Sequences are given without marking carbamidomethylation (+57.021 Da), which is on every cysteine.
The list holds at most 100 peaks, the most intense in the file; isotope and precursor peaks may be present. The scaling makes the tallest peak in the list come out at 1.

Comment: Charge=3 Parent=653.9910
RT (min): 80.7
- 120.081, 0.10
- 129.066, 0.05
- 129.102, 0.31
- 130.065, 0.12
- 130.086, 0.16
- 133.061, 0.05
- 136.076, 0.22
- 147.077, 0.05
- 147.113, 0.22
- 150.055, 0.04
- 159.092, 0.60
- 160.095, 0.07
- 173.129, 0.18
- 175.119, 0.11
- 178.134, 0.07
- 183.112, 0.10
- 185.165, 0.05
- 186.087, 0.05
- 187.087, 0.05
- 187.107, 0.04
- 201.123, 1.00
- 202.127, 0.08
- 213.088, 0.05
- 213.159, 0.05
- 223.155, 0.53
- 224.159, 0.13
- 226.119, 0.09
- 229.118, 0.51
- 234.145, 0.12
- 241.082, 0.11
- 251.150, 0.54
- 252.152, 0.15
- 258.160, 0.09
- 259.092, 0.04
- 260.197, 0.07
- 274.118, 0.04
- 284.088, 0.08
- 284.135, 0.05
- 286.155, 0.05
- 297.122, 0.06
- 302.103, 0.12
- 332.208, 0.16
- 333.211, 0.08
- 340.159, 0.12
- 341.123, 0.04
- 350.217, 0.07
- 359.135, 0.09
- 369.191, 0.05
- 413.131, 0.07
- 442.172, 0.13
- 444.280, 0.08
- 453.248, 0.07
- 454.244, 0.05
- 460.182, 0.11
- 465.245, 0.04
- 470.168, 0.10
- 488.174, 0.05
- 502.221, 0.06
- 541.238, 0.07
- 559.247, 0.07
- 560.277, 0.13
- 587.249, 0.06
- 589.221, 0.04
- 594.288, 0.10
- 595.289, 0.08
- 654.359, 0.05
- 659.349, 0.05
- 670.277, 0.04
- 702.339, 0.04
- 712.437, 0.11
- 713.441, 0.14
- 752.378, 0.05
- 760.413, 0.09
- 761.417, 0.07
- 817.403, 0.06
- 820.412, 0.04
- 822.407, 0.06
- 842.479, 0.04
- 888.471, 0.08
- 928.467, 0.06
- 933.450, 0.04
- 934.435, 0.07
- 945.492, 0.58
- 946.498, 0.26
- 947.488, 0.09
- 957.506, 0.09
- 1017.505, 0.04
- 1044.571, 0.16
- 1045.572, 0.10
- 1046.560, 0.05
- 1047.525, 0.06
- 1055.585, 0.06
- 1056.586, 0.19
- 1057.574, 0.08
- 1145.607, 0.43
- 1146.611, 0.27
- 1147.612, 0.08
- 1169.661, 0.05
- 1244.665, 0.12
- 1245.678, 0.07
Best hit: VEEGDWVTVGQCRPLSK
Estimated confidence: 99%
Modifications: only the fixed ones
Elemental formula: C84H134N24O28S
Monoisotopic mass: 1958.9520 Da
Mass error: -0.4 ppm
Intensity explained: 43%
Bonds covered: 8 of 16
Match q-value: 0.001
Residues whose order the peaks leave open: V1-E2, E3-V7, T8-V9, C12-R13, P14-L15
Fragment annotation: y1-H2O (129.102), y1-NH3 (130.086), y1 (147.113), immonium W (159.092), immonium W M+1 (160.095), a2 (201.123), a2 M+1 (202.127), b2 (229.118), y2 (234.145), internal GDW (359.135), y4 (444.280), internal EGDW (488.174), internal GQCR (502.221), y6 (760.413), y6 M+1 (761.417), y7 (888.471), y8-NH3 (928.467), y8 (945.492), y8 M+1 (946.498), y10 (1145.607), y10 M+1 (1146.611), y10 M+2 (1147.612)
Probably co-isolated: HLVDEPQNLIK, charge 2, m/z 653.36; its peaks: b2 (251.150), y2 (260.197), b3 (350.217), b4 (465.245), b5 (594.288), y6 (712.437)

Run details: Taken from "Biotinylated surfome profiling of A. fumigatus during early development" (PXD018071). Sampled organism(s): Aspergillus fumigatus CEA10. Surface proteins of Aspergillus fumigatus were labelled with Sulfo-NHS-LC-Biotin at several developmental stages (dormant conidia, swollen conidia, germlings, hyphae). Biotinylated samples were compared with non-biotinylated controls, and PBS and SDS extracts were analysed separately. Recorded for this sample: strain: CEA10; extract: SDS buffer extract. Digestion enzyme: trypsin. The spectra were recorded on Q Exactive HF.